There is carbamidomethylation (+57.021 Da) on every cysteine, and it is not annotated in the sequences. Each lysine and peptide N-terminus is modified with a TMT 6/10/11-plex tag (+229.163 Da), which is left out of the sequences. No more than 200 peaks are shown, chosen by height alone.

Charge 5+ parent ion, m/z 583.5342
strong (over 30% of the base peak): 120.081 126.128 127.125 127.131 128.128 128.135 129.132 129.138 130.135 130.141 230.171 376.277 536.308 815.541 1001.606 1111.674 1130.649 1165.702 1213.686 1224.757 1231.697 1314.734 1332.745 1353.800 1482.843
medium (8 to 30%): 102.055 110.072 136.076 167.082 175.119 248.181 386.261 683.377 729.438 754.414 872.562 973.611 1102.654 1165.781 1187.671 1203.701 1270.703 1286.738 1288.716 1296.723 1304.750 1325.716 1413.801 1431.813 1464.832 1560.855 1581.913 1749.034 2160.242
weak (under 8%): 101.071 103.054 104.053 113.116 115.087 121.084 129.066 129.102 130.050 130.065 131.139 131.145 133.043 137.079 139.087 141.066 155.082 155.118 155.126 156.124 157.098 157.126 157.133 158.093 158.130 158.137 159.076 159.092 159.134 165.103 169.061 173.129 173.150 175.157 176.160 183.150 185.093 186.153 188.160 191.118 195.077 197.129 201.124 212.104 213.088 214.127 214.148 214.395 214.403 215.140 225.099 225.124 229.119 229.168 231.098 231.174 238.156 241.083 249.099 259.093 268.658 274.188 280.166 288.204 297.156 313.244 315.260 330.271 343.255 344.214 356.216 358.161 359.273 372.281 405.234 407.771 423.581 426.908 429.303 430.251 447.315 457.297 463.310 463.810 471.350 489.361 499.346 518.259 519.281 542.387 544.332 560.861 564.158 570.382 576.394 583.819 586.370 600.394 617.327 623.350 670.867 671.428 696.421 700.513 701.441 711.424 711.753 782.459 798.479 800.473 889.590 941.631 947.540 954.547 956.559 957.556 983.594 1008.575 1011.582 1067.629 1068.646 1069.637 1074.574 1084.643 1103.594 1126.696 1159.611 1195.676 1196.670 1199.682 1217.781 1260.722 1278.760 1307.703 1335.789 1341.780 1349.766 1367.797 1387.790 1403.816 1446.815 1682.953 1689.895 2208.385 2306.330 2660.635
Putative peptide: LKDGEETTVEEIKAFCK
Match confidence: firm
Modified residues: only the fixed ones | Theoretical neutral mass: 2912.6340 Da | Mass error: +0.2 ppm | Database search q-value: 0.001 | Taxon: Homo sapiens | Precursor neutral mass: 2912.635 Da | Order not fixed by the main ion series: none
Fragment ions:
- 102.06: Imm-E
- 120.08: Imm-F
- 121.08: Imm-F iso1
- 126.13: reporter
- 127.13: reporter
- 127.13: reporter
- 128.13: reporter
- 128.14: reporter
- 129.13: reporter
- 129.14: reporter
- 130.14: reporter
- 130.14: reporter
- 131.14: reporter
- 131.15: reporter
- 133.04: Imm-C(cam)
- 173.13: int TV-CO
- 201.12: int TV
- 213.09: int ET-H2O
- 229.12: int VE
- 230.17: whole tag
- 231.10: int ET
- 231.17: whole tag iso1
- 241.08: int EE-H2O
- 259.09: int EE
- 268.66: y2^2
- 315.26: a1
- 343.26: b1
- 358.16: int VEE
- 376.28: y1
- 429.30: int KA
- 471.35: int IK
- 519.28: y2-NH3
- 536.31: y2
- 542.39: int IKA
- 600.39: int EIK
- 671.43: int EIKA
- 683.38: y3
- 700.51: b2
- 729.44: int EEIK
- 754.41: y4
- 782.46: y9-H2O^2
- 815.54: b3
- 872.56: b4
- 973.61: a5
- 983.59: b5-H2O
- 1001.61: b5
- 1102.65: a6
- 1111.67: y5
- 1130.65: b6
- 1203.70: a7
- 1213.69: b7-H2O
- 1224.76: y6
- 1231.70: b7
- 1304.75: a8
- 1314.73: b8-H2O
- 1332.75: b8
- 1335.79: y7-H2O
- 1353.80: y7
- 1403.82: a9
- 1413.80: b9-H2O
- 1431.81: b9
- 1464.83: y8-H2O
- 1482.84: y8
- 1560.86: b10
- 1581.91: y9
- 1682.95: y10
- 1689.90: b11
- 2160.24: b13

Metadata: Sample source (organism): Homo sapiens. Experimental condition: strain: iPSC line with NKX2-1 GFP and SFTPC tdTomato reporters; material: iPSC-derived alveolar epithelial type 2 cells; genotype: doxycycline-inducible KRAS G12D in AAVS1; extract: whole proteome; tmt mix: doxycycline vs vehicle. The peptides result from digestion with trypsin. Acquired on Q Exactive HF-X. Processing: isotope clusters collapsed and converted to charge 1; other peaks left as measured.